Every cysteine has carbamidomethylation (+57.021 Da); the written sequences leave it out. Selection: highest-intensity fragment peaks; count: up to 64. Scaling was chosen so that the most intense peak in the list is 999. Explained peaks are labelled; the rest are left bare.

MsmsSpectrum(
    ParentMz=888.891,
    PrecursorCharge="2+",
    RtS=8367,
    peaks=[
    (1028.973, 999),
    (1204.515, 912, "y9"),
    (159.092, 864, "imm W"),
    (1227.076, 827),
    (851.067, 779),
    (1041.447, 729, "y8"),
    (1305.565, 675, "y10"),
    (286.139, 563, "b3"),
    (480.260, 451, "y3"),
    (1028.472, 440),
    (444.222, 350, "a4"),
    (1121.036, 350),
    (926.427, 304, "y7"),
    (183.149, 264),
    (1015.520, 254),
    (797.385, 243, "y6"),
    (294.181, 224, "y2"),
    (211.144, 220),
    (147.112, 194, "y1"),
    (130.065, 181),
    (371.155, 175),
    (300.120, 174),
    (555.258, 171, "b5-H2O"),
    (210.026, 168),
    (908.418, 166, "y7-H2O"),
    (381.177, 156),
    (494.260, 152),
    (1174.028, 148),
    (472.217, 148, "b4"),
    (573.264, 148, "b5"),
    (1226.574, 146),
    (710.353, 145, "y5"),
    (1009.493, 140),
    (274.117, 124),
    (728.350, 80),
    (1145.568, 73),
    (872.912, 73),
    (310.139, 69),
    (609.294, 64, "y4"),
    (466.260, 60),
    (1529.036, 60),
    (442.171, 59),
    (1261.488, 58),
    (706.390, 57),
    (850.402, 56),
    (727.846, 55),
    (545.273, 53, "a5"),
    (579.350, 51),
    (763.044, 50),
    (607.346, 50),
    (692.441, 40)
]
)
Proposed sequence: LGDWTYDESTEWFK (very strong)
Molecular formula: C83H109N17O27 | Matched intensity: 49% | Bonds covered: 11 of 13 | Protein's organism: Caenorhabditis elegans | Measured neutral mass: 1775.767 Da | Order not shown by the fragments: L1-D3

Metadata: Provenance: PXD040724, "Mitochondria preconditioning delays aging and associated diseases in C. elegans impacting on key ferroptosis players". The specimen is from Caenorhabditis elegans. Proteins were digested with trypsin. The peptides were measured on Q Exactive.